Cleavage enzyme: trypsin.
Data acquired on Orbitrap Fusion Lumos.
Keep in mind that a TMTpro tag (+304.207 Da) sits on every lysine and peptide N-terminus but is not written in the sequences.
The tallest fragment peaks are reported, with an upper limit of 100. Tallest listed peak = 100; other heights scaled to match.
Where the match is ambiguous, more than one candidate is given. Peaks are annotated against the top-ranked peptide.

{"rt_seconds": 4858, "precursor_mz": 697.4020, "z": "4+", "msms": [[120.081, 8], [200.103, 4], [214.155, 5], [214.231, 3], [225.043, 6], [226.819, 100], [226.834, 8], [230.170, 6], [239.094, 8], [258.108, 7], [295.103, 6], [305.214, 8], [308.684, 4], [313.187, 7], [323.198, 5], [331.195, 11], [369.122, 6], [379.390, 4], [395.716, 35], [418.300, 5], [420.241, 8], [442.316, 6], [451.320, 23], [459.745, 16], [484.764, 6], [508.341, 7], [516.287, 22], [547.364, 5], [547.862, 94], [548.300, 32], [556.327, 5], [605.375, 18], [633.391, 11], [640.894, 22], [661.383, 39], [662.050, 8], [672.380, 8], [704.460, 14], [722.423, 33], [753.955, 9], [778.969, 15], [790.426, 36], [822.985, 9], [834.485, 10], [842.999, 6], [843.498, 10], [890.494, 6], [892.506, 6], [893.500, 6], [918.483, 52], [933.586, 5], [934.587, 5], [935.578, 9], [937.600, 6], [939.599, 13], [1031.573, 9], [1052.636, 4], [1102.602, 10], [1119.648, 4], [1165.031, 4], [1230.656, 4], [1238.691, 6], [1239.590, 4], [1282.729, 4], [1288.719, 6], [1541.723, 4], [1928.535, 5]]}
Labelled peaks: 451.320 is y1, 442.316 is y2²⁺, 547.862 is y4²⁺, 605.375 is y5²⁺, 640.894 is y6²⁺, 722.423 is y7²⁺, 778.969 is y8²⁺, 842.999 is y9²⁺, 420.241 is b1, 548.300 is b2, 661.383 is b3, 790.426 is b4, 918.483 is b5, 1031.573 is b6, 1102.602 is b7, 1230.656 is b8, 834.485 is y9-NH3²⁺, 633.391 is a3, 890.494 is a5, 200.103 is int(AQ), 258.108 is int(EQ), 313.187 is int(QLA), 305.214 is tag ion, 843.498 is y9²⁺ M+1
Putative IDs:
- DQLEQLAQLYADPNKK | firm, 99%
Modifications: only the fixed ones
Chemical formula: C106[13C]21H207N25[15N]6O37
Calculated mass: 2785.5796 Da
Precursor mass error: -0.2 ppm
Share of listed intensity explained: 53%
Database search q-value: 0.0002
Observed mass: 2785.579 Da